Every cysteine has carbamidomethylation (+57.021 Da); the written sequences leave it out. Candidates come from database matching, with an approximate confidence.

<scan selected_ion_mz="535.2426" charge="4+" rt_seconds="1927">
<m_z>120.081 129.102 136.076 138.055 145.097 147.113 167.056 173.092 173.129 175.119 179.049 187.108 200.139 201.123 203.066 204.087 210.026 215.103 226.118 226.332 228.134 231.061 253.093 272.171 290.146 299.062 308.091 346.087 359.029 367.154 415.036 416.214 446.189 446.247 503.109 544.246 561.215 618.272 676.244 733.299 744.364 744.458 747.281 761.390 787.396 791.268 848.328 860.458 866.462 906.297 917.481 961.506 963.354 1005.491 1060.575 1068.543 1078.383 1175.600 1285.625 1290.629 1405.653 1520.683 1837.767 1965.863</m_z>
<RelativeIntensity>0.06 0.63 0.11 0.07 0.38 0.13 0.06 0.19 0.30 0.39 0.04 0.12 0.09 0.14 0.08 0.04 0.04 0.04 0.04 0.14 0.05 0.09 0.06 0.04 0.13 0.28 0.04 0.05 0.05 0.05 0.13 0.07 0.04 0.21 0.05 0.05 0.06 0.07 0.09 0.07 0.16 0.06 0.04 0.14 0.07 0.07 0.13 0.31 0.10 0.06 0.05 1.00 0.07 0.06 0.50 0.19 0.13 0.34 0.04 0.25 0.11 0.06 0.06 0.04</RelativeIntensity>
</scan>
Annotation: 175.119 -> y1 +R | 290.146 -> y2 +D | 446.247 -> y3 +R | 761.390 -> y6 +TVD | 860.458 -> y7 +V | 961.506 -> y8 +T | 1060.575 -> y9 +V | 1175.600 -> y10 +D | 1290.629 -> y11 +D | 1405.653 -> y12 +D | 1520.683 -> y13 +D | 1837.767 -> y16 +DSD | 1965.863 -> y17 +K | 173.092 -> b2 +TA | 416.214 -> b4 +KD | 618.272 -> b6 +SD | 733.299 -> b7 +D | 367.154 -> b7^2+ | 848.328 -> b8 +D | 963.354 -> b9 +D | 1078.383 -> b10 +D | 544.246 -> y4-NH3 | 744.364 -> y6-NH3 | 145.097 -> a2 | 173.129 -> int. VT-CO | 187.108 -> int. DV-CO | 200.139 -> int. AK | 201.123 -> int. VT | 203.066 -> int. DS | 215.103 -> int. DV | 231.061 -> int. DD | 346.087 -> int. DDD | 446.189 -> int. KDSD
Candidates: {"TAKDSDDDDDVTVTVDRDR": "very strong"}
Modified residues: none
Molecular formula: C83H136N26O40
Precursor mass error: +0.3 ppm
Explained intensity: 67%
Cleavages seen: 14 of 18
Taxon: Rattus norvegicus
Residues whose order the peaks leave open: T1-A2, S5-D6, T14-D16

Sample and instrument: This one is from Rattus norvegicus. Protease: trypsin. Acquisition was done on Orbitrap Exploris 480.